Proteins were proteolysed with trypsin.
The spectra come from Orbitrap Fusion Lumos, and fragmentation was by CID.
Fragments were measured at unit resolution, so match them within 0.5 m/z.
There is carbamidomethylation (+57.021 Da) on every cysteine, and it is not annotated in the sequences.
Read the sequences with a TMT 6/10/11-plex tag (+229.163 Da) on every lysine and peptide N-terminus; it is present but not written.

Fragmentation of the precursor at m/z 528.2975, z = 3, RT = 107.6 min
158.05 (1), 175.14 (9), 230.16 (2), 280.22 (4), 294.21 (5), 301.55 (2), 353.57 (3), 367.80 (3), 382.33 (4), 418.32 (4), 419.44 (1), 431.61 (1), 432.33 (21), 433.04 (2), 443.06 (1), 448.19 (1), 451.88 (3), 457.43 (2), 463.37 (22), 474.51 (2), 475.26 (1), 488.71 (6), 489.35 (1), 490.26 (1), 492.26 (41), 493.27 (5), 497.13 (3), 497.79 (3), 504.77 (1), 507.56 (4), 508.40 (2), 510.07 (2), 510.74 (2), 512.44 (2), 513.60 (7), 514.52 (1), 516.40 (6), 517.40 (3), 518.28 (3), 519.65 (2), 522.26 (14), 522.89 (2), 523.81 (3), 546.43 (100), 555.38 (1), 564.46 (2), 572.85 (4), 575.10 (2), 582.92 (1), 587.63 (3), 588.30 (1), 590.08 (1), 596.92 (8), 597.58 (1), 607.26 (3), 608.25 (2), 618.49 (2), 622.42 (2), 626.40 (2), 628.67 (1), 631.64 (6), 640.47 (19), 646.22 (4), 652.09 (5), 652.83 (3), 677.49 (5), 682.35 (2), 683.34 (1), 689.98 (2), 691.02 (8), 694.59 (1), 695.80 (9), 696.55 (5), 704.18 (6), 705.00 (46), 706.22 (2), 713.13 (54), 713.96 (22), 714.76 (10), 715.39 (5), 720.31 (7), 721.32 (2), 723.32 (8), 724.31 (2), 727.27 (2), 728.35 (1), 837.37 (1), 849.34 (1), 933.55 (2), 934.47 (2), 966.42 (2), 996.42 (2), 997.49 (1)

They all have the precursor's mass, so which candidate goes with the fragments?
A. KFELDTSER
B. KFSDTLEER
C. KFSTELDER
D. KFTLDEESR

Candidate A: KFELDTSER. Matched b and y ions by option: 15 for A, 11 for B, 10 for C and 10 for D.

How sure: confident
Marked peaks:
ion	m/z
y1	175.14
y4	492.26
y5	607.26
y6	720.31
b3 2+	432.33
b5 2+	546.43
b6 2+	596.92
b7 2+	640.47
b8 2+	705.00
b8-H2O 2+	695.80
prec-H2O 3+	522.26
y4 isotope	493.27
y6 isotope	721.32